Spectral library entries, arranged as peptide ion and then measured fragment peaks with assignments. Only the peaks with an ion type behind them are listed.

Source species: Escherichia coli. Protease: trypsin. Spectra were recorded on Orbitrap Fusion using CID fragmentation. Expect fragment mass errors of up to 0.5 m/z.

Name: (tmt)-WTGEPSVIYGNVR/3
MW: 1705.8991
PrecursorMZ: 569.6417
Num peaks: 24
304.58 2 y5 2+
361.31 12 y6 2+
410.62 2 y7 2+
445.25 43 y4
446.28 7 y4 13C
484.80 52 b7-H2O 2+
493.79 28 b7 2+ or y9-H2O 2+
502.70 23 y9 2+
517.26 3 b2
541.48 14 b8-H2O 2+
550.36 100 b8 2+
563.70 9 parent-H2O 3+
608.24 59 y5
631.90 52 b9 2+
660.47 8 b10 2+
703.26 25 b4
704.38 7 b4 13C
721.35 31 y6
722.27 11 y6 13C
767.02 9 b12 2+
869.38 5 b6-H2O
887.34 5 b6
986.54 16 b7 or y9-H2O
1099.51 5 b8
Probability: 99%

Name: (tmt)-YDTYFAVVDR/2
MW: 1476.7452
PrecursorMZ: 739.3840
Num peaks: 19
393.23 12 b1
508.16 59 b2
609.36 8 b3
730.44 52 parent-H2O 2+
772.28 32 b4
852.18 8 y7-NH3
869.38 13 y7
891.37 10 a5
919.44 28 b5
970.45 100 y8
971.53 19 y8 13C
990.42 47 b6
991.54 10 b6 13C
1085.46 31 y9
1086.39 9 y9 13C
1089.51 46 b7
1188.56 20 b8
1303.56 88 b9
1304.45 15 b9 13C
Probability: 99%

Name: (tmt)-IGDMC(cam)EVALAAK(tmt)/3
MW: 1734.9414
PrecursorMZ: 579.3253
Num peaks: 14
376.27 36 y1
377.31 6 y1 13C
447.30 37 y2
448.41 5 y2 13C
515.25 2 b3
518.43 21 y3
545.87 4 y8 2+
553.32 30 b8 2+
609.94 45 b9 2+
631.42 4 y4
632.42 2 y4 13C
645.38 100 b10 2+
680.89 64 b11 2+
1105.43 3 b8
Probability: 99%

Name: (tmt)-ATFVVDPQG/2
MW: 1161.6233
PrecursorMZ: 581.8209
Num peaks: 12
204.10 2 y2
284.08 5 y3-NH3
301.12 41 y3
416.16 27 y4
417.25 3 y4 13C
515.21 6 y5
572.97 13 parent-H2O 2+
648.43 12 b4
747.44 43 b5
748.48 4 b5 13C
862.48 100 y8 or b6
959.53 3 b7
Probability: 99%